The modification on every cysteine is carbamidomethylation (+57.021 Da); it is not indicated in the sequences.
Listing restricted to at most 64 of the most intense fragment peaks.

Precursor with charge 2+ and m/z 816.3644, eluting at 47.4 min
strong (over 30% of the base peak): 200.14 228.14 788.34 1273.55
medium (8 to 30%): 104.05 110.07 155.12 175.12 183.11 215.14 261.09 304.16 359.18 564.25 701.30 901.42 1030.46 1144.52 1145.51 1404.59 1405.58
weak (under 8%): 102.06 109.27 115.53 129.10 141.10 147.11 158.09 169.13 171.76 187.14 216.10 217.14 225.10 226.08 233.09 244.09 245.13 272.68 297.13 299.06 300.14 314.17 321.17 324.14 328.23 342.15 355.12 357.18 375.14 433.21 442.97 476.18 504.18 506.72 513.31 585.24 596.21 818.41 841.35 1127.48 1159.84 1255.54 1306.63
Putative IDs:
  NLMENELSHMEER	99%
Formula: C65H106N20O25S2
Matched intensity: 77%
Backbone bonds with an ion: 11 of 12
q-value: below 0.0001
Protein match: Motility protein A (motA, Q56331)
Residues: 125-137
Residues the ladder does not order: N1-L2
Fragment matches: 200.14 = a2, 788.34 = y6, 1273.55 = y10, 228.14 = b2, 901.42 = y7, 104.05 = immonium M, 175.12 = y1, 1404.59 = y11, 304.16 = y2, 701.30 = y5, 1144.52 = y9, 564.25 = y4, 1030.46 = y8, 110.07 = immonium H, 359.18 = b3, 261.09 = int(ME), 244.09 = int(EN), 433.21 = y3, 1255.54 = y10-H2O, 342.15 = b3-NH3, 158.09 = y1-NH3, 225.10 = int(SH), 1127.48 = y9-NH3, 245.13 = int(LM), 233.09 = int(ME-CO), 375.14 = int(MEN), 357.18 = int(NEL), 102.06 = immonium E, 504.18 = int(MENE), 216.10 = int(EN-CO), 217.14 = int(LM-CO), 226.08 = int(EN-H2O), 585.24 = b5-NH3

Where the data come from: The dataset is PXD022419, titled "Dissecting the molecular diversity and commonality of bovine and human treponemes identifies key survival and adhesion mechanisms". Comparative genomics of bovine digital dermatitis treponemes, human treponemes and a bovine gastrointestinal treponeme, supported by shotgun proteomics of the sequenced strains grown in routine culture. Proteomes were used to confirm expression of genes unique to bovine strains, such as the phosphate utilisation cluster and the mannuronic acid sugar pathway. Sample conditions: material: cell pellet. Protein cleavage by trypsin. Instrument: Q Exactive.